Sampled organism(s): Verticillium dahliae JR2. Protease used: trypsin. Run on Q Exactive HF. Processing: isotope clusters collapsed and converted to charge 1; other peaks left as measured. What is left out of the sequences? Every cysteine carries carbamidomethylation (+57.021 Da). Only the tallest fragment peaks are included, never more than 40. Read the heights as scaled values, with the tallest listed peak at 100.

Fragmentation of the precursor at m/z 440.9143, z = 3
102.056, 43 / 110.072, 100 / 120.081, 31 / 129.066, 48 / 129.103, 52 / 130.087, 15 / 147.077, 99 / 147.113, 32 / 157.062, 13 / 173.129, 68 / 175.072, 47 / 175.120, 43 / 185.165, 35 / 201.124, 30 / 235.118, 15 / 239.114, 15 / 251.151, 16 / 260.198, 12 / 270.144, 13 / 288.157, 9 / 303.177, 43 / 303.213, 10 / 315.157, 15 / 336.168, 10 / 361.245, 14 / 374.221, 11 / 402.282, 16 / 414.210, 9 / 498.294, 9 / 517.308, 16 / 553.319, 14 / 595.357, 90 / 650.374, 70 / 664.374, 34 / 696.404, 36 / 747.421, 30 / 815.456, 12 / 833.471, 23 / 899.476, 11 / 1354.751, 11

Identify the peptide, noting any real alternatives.
SSSLLHTPHTLK
Estimated probability: 0.85
Lower-ranked matches: SSLSLHTPHTLK [0.10]
The peaks leave doubt about the order of one residue pair.

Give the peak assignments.
147.113 y1
260.198 y2
361.245 y3
595.357 y5
696.404 y6
833.471 y7
175.072 b2
129.103 y1-H2O
130.087 y1-NH3
815.456 y7-H2O
157.062 b2-H2O
147.077 a2
173.129 int SL-CO
201.124 int SL
235.118 int PH
239.114 int HT
251.151 int LH
270.144 int SSL-H2O
288.157 int SSL
336.168 int HTP
110.072 imm(H)

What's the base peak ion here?
m/z 110.072 represents imm(H), namely the immonium ion of histidine.

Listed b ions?
b2.

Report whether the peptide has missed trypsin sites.
The peptide contains none.

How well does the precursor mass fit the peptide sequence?
The m/z should be 440.9139 in theory, so the error is +1.0 ppm.